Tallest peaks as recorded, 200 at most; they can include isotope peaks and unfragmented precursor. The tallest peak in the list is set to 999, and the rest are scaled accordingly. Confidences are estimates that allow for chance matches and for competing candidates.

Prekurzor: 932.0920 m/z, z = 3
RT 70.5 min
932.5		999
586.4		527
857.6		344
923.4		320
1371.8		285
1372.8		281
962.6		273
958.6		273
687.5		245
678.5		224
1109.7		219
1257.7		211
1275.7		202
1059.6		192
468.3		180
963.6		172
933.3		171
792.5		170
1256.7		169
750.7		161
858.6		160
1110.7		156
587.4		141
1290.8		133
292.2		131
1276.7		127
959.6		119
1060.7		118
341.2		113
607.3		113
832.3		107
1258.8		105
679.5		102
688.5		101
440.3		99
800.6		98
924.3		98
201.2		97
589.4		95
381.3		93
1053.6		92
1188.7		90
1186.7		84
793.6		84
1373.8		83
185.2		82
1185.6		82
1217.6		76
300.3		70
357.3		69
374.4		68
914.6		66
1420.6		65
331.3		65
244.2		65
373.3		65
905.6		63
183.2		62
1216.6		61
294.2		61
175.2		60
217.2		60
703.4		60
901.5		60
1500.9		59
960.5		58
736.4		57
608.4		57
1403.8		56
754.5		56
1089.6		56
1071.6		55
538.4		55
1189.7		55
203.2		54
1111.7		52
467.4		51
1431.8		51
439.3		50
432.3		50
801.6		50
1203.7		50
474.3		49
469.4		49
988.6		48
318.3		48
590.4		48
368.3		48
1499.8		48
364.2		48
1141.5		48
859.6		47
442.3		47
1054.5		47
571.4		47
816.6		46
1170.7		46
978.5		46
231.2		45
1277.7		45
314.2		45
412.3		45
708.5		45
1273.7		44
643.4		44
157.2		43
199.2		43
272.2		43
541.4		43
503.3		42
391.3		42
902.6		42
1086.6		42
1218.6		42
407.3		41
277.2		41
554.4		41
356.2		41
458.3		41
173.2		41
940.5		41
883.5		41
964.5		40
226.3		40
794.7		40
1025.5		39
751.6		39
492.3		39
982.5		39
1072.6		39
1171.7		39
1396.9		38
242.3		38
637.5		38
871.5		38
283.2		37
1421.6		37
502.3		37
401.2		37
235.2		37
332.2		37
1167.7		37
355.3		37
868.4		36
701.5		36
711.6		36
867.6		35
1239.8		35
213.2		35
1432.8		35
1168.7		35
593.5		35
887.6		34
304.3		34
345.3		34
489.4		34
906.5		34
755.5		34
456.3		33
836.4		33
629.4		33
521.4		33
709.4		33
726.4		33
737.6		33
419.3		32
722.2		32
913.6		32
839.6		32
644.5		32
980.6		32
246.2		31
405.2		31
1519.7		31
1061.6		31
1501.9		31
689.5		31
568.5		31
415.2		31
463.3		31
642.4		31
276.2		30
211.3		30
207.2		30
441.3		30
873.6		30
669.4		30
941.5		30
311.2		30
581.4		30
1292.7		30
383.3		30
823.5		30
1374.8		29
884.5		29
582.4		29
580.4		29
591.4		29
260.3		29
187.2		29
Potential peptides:
1. TTEEC(+305.07)LAYFGVSETTGLTPDQVK (prob. 85%)
Mods: glutathionylation on C5; Chemical formula: C118H184N28O46S2; Mass error: +6.5 ppm; Explained intensity: 26%; Backbone bonds with an ion: 18 of 22; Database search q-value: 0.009; Organism: Homo sapiens; Observed mass: 2793.254 Da
Ion assignments: 246.2 (y2), 374.4 (y3), 489.4 (y4), 586.4 (y5), 687.5 (y6), 800.6 (y7), 857.6 (y8), 958.6 (y9), 1059.6 (y10), 1188.7 (y11), 1275.7 (y12), 1431.8 (y14), 871.5 (y16++), 1167.7 (y19++), 203.2 (b2), 982.5 (b6), 1053.6 (b7), 1216.6 (b8), 1420.6 (b10), 1519.7 (b11), 868.4 (b13++), 357.3 (y3-NH3), 669.4 (y6-H2O), 839.6 (y8-H2O), 185.2 (b2-H2O), 314.2 (b3-H2O), 175.2 (a2), 304.3 (a3), 587.4 (y5 M+1), 688.5 (y6 M+1), 801.6 (y7 M+1), 858.6 (y8 M+1), 959.6 (y9 M+1), 1060.7 (y10 M+1), 1189.7 (y11 M+1), 1276.7 (y12 M+1), 1421.6 (b10 M+1), 1432.8 (y14 M+1)

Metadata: Taxon: Homo sapiens. Conditions of this sample: material: skeletal muscle biopsy; clinical group: healthy (no neuromuscular disorder); extract: whole tissue protein lysate, tryptic digest. The proteins underwent trypsin digestion. Precursors were fragmented using HCD; instrument: Orbitrap Fusion Lumos. Fragments were measured at unit resolution, so match them within 0.5 m/z.